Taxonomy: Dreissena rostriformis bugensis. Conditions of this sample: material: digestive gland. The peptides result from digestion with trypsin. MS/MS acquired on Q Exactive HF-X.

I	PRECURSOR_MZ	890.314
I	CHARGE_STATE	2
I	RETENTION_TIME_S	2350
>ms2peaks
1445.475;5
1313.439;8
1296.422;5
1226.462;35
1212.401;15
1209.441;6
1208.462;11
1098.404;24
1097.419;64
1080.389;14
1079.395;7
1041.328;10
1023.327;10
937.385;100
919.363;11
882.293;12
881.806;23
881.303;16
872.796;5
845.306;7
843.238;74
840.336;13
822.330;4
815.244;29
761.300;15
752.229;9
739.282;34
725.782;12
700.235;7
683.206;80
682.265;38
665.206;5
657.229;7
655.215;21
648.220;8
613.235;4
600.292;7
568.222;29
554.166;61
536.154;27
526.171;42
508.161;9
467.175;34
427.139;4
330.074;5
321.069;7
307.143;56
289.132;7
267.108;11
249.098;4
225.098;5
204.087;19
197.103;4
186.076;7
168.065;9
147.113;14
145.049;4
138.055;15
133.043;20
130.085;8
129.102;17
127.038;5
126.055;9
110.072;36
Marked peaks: 147.113 is y1 +K; 307.143 is y2 +C[+57.0215]; 467.175 is y3 +C[+57.0215]; 568.222 is y4 +T; 682.265 is y5 +N; 739.282 is y6 +G; 840.336 is y7 +T; 937.385 is y8 +P; 1097.419 is y9 +C[+57.0215]; 1226.462 is y10 +E; 725.782 is y12^2+ +SH; 761.300 is y13^2+ +A; 330.074 is b3 +C[+39.9949]DA; 554.166 is b5 +SH; 683.206 is b6 +E; 843.238 is b7 +C[+57.0215]; 1041.328 is b9 +PT; 1212.401 is b11 +GN; 1313.439 is b12 +T; 657.229 is b12^2+; 129.102 is y1-H2O; 130.085 is y1-NH3; 289.132 is y2-H2O; 822.330 is y7-H2O; 919.363 is y8-H2O; 1079.395 is y9-H2O; 1080.389 is y9-NH3; 1208.462 is y10-H2O; 1209.441 is y10-NH3; 536.154 is b5-H2O; 665.206 is b6-H2O; 1023.327 is b9-H2O; 1296.422 is b12-NH3; 648.220 is b12-H2O^2+; 526.171 is a5; 655.215 is a6; 815.244 is a7; 881.303 is parent-H2O^2+; 881.806 is parent-NH3^2+; 197.103 is SH-CO internal; 225.098 is SH internal; 249.098 is HE-H2O internal; 267.108 is HE internal; 321.069 is C[+57.0215]C[+57.0215] internal; 427.139 is HEC[+57.0215] internal; 110.072 is imm H; 133.043 is imm C(cam)
Potential peptides:
* C[+39.9949]DASHEC[+57.0215]PTGNTC[+57.0215]C[+57.0215]K (75%)
Observed mass: 1778.613 Da